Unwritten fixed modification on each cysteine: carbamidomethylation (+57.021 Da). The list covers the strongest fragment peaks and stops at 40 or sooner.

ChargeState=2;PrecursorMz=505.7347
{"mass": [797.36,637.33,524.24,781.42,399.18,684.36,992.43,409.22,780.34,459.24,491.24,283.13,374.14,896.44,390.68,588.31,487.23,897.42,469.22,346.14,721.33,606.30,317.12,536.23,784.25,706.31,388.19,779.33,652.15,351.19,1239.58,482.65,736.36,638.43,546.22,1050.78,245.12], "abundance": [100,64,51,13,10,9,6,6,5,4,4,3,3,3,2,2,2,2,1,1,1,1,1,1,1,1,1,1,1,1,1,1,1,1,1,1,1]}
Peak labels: y3 +FSR 409.22, y4 +D 524.24, y5 +I 637.33, y6 +C 797.36, y6++ 399.18, b4 374.14, b5 +I 487.23, y2-NH3 245.12, y6-NH3 780.34, b5-H2O 469.22
Candidate: GGVCIDFSR
How sure: 0.99
Calculated mass: 1009.4651 Da | Precursor error: -10.2 ppm | Bonds covered: 4 of 8 | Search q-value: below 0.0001 | From protein: D-lactate dehydrogenase (cytochrome) (PDIGIT_LOCUS12922, A0A9W4UQ13) | Residues whose order the peaks leave open: G1-V3, F7-R9

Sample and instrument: Source organism: Periconia digitata. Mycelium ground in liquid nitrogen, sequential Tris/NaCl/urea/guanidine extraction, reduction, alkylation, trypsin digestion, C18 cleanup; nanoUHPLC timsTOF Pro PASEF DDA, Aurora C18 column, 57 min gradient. For digestion, trypsin was used. Measurements were performed with timsTOF Pro as the instrument.